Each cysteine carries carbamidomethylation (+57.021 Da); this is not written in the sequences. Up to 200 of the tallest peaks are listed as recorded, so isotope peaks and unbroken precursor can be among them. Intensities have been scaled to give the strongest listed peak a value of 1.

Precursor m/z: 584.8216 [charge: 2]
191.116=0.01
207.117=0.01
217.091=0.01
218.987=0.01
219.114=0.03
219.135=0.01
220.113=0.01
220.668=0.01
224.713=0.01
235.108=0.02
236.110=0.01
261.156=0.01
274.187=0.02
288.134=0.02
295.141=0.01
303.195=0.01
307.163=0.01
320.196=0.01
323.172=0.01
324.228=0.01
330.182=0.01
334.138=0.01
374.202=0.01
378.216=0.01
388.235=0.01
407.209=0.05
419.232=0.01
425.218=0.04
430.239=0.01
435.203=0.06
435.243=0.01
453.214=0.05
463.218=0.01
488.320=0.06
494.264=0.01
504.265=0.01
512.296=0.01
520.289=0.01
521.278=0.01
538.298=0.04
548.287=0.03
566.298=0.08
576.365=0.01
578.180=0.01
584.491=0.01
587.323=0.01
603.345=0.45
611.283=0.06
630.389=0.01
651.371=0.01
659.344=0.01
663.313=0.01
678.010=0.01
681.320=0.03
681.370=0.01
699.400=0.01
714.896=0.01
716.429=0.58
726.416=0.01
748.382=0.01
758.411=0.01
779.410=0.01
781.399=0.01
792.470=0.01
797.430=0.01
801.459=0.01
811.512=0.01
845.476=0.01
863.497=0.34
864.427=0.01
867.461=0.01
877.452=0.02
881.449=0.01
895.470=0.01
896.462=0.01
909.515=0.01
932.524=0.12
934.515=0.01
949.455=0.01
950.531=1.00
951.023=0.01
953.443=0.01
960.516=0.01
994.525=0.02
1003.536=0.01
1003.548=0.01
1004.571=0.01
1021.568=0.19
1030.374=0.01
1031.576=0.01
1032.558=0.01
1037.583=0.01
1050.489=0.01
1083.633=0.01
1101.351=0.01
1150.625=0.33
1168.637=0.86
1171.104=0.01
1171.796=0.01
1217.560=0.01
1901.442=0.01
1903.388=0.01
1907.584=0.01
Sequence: FASFIDK(hib)VR [90%]
Calculated monoisotopic mass: 1167.6288 Da
Error: -0.1 ppm
Backbone bonds with an ion: 8 of 8
Explained peaks:
a2	191.12
b2	219.11
int. SF	235.11
int. SF M+1	236.11
y2	274.19
b3-H2O	288.13
int. ASFI	419.23
a4	425.22
b4-H2O	435.20
b4	453.21
int. SFID	463.22
y3	488.32
b5-H2O	548.29
b5	566.30
y4	603.35
b6-H2O	663.31
b6	681.32
y5-NH3	699.40
y5	716.43
y6	863.50
b7-H2O	877.45
y7-H2O	932.52
y7	950.53
b8	994.53
y8-H2O	1003.55
y8	1021.57
precursor	1168.64

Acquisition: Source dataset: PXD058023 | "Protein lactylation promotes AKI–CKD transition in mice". This sample is of Mus musculus origin. Experimental condition: material: kidney. Cleaved with trypsin. Data acquired on timsTOF Pro. These are deconvoluted peaks, so an ion of higher charge, the precursor included, can appear at its 1+ m/z.